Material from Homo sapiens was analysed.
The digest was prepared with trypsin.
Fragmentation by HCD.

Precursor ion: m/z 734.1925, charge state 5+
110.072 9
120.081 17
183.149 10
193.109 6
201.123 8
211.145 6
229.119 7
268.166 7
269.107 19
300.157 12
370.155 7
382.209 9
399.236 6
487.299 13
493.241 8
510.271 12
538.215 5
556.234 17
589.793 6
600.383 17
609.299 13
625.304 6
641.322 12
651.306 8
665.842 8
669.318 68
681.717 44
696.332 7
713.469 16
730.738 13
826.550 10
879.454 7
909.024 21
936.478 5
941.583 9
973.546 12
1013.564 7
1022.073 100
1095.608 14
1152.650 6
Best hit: HMTWIPLGNQADLFPEGTIRPVHDDILIAQLR, probability 99%
Mods: none
Chemical formula: C166H260N46O46S
Calculated monoisotopic mass: 3665.9141 Da
Matched intensity: 90%
Cleavages seen: 16 of 31
Taxon: Homo sapiens
Precursor neutral mass: 3665.926 Da
Marked peaks:
110.072 9 immonium H
120.081 17 immonium F
183.149 10 internal-IP-28
193.109 6 ?
201.123 8 internal-DL-28
211.145 6 internal-IP
229.119 7 internal-DL
268.166 7 internal-PLG
269.107 19 b2
300.157 12 internal-ADL
370.155 7 b3
382.209 9 internal-PLGN
399.236 6 y3-17
487.299 13 y4
493.241 8 ?
510.271 12 internal-PLGNQ
538.215 5 ?
556.234 17 b4
589.793 6 b10(2+)
600.383 17 y5
609.299 13 ?
625.304 6 ?
641.322 12 a5
651.306 8 b5-18
665.842 8 ?
669.318 68 b5
681.717 44 y18(3+)
696.332 7 ?
713.469 16 y6
730.738 13 y19(3+)
826.550 10 y7
879.454 7 b7
909.024 21 y16(2+)
936.478 5 b8
941.583 9 y8
973.546 12 y17(2+)
1013.564 7 y18-17(2+)
1022.073 100 y18(2+)
1095.608 14 y19(2+)
1152.650 6 ?